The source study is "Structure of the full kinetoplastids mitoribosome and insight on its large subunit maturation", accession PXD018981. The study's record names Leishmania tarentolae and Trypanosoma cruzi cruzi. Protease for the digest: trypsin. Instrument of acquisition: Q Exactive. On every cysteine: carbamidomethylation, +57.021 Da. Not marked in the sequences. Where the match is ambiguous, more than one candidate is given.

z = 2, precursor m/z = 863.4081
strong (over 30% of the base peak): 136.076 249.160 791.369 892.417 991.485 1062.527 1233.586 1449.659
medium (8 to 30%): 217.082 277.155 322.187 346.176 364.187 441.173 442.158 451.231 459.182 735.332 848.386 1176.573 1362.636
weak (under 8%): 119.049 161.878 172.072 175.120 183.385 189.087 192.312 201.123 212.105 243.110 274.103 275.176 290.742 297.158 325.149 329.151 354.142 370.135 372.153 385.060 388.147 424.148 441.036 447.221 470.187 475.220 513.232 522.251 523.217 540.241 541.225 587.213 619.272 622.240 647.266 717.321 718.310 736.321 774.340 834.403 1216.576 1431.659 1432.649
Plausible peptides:
- YISEGNAVTPNEEFR, firm, 99%
Chemical formula: C75H112N20O27
Intensity explained: 85%
Cleavages seen: 11 of 14
From protein: Uncharacterized protein (LtaPh_3028000, A0A640KTM2)
Position in protein: 50-64
Neutral mass: 1724.802 Da
Residues whose order the peaks leave open: Y1-I2, P10-E12
Labelled peaks: immonium Y (136.076) | int. GN (172.072) | y1 (175.120) | int. SE-28 (189.087) | int. IS (201.123) | int. PN (212.105) | int. SE (217.082) | int. GNA (243.110) | a2 (249.160) | int. SEG (274.103) | b2 (277.155) | y2 (322.187) | b3-18 (346.176) | b3 (364.187) | int. EGNA (372.153) | int. SEGN (388.147) | y3 (451.231) | int. PNEE (470.187) | b4-18 (475.220) | b6-17 (647.266) | b7-18 (717.321) | b7-17 (718.310) | b7 (735.332) | y6-17 (774.340) | y6 (791.369) | b8 (834.403) | y7 (892.417) | y8 (991.485) | y9 (1062.527) | y10 (1176.573) | y11 (1233.586) | y12 (1362.636) | y13-18 (1431.659) | y13 (1449.659)